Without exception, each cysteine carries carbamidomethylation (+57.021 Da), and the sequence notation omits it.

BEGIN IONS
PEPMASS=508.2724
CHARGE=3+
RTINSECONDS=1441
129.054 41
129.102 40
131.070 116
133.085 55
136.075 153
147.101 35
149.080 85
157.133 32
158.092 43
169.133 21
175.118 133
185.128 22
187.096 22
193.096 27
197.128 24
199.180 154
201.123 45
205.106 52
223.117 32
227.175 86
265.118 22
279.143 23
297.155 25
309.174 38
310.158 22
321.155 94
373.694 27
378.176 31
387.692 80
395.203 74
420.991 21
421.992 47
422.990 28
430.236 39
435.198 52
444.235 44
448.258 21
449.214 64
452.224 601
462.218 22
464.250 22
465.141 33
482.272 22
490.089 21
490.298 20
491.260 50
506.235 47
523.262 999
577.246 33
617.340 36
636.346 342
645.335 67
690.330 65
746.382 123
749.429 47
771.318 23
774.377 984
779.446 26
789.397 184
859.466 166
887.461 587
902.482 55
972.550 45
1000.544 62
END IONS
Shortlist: {"YERPVEIIAGGYR": "very strong"}
Modifications: none
Formula: C69H107N19O20
Error: +0.9 ppm
Bond coverage: 8 of 12
Protein match: Chorion protein S19 (Cp19, P07186)
Location: 58-70
Measured neutral mass: 1521.795 Da
Residues whose order the peaks leave open: Y1-R3, P4-V5, G11-Y12
Peak assignments:
175.118: y1
395.203: y3
452.224: y4
523.262: y5
636.346: y6
749.429: y7
449.214: b3
645.335: b5
774.377: b6
387.692: b6^2+
887.461: b7
444.235: b7^2+
1000.544: b8
158.092: y1-NH3
321.155: y2-NH3
378.176: y3-NH3
435.198: y4-NH3
506.235: y5-NH3
265.118: a2
617.340: a5
746.382: a6
859.466: a7
972.550: a8
157.133: internal IA-CO
169.133: internal PV-CO
185.128: internal IA
197.128: internal PV
199.180: internal II-CO
227.175: internal II
482.272: internal ERPV
136.075: immonium Y

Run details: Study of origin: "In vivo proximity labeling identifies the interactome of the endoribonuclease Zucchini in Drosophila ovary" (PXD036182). The sample analysed here came from Drosophila melanogaster. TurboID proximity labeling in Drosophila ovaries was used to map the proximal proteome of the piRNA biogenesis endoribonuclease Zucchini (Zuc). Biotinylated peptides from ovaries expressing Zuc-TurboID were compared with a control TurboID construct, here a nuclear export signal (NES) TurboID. Sample details: material: ovary; extract: streptavidin-enriched biotinylated peptides. Protease: trypsin. Which instrument and fragmentation? Orbitrap Eclipse and HCD.